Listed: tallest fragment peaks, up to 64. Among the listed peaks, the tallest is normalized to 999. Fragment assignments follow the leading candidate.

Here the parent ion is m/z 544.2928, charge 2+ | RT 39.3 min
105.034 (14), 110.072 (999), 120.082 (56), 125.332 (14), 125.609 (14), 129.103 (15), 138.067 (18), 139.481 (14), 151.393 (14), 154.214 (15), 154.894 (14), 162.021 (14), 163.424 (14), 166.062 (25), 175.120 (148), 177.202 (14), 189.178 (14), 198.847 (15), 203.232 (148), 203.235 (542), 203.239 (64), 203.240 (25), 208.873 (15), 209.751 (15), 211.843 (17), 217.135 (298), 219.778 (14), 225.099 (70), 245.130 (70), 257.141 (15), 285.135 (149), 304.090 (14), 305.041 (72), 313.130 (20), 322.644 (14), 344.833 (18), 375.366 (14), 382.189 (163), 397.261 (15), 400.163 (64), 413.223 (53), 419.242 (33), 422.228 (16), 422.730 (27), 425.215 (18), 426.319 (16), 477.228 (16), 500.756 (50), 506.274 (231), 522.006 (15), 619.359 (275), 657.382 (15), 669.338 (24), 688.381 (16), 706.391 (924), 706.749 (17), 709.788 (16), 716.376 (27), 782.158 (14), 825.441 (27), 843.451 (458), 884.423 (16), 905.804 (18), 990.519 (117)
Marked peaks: 175.12: y1 +R, 419.24: y3 +PF, 506.27: y4 +S, 619.36: y5 +L, 706.39: y6 +S, 843.45: y7 +H, 422.23: y7++, 990.52: y8 +F, 245.13: b2 +PF, 382.19: b3 +H, 669.34: b6 +SLS, 688.38: y6-H2O, 825.44: y7-H2O, 413.22: y7-H2O++, 217.14: a2, 225.10: internal-HS, 257.14: internal-FH-CO, 285.14: internal-FH, 425.22: internal-HSLS, 110.07: immonium H, 120.08: immonium F
Top candidate: PFHSLSPFR (prob. 0.99)
PTMs: none; Error: +9.2 ppm; Backbone bonds with an ion: 7 of 8

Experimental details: The analysed material came from Homo sapiens. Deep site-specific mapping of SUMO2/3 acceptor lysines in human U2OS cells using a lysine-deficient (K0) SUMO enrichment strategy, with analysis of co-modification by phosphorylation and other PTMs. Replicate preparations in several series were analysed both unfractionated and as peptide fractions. Sample details: strain: U2OS; material: cells; method: Q Exactive HF; fraction: F5. Proteins were cut into peptides with trypsin. The fragmentation method was HCD.